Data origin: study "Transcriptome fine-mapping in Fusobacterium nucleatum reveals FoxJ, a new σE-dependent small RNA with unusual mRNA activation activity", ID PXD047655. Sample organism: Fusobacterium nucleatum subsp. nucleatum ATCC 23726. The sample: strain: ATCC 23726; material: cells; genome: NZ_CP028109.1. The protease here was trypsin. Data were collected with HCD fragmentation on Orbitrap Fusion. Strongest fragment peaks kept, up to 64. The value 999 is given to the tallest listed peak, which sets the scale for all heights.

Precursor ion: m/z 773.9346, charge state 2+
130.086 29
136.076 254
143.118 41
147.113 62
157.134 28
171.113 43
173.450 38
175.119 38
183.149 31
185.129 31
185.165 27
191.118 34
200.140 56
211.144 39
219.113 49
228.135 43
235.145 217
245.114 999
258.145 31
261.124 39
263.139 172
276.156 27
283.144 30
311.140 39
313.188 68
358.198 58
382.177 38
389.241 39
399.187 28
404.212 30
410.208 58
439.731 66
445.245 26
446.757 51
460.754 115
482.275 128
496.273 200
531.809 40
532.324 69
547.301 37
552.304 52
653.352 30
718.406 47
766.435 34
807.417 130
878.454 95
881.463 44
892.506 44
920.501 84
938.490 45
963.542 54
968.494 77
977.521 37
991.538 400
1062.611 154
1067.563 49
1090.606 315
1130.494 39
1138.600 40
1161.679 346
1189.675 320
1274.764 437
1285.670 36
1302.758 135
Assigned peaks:
m/z 245.114: y2
m/z 358.198: y3
m/z 547.301: b4
m/z 807.417: b6
m/z 404.212: b6^2
m/z 920.501: b7
m/z 460.754: b7^2
m/z 991.538: b8
m/z 496.273: b8^2
m/z 1090.606: b9
m/z 1189.675: b10
m/z 1302.758: b11
m/z 892.506: a7
m/z 963.542: a8
m/z 1062.611: a9
m/z 1161.679: a10
m/z 1274.764: a11
m/z 143.118: internal AV-28
m/z 157.134: internal IA-28
m/z 171.113: internal AV
m/z 183.149: internal LP-28
m/z 185.129: internal IA
m/z 200.140: internal NL-28
m/z 211.144: internal LP
m/z 228.135: internal NL
m/z 261.124: internal PY
m/z 445.245: internal PYIA
m/z 136.076: imm(Y)
Top candidate: YRNLPYIAVVIPE (very strong)
Modifications: none; Error: -0.6 ppm; Share of listed intensity explained: 69%; Bond coverage: 7 of 12; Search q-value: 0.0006; Measured neutral mass: 1545.855 Da
Looks chimeric with: VYFAVSDLTYLEK (2+, m/z 774.40): y1 147.113, b2 263.139, y2 276.156, y3 389.241, b3 410.208, y4 552.304, y5 653.352, y6 766.435, y7 881.463, y8 968.494, y9 1067.563, y10 1138.600, y11 1285.670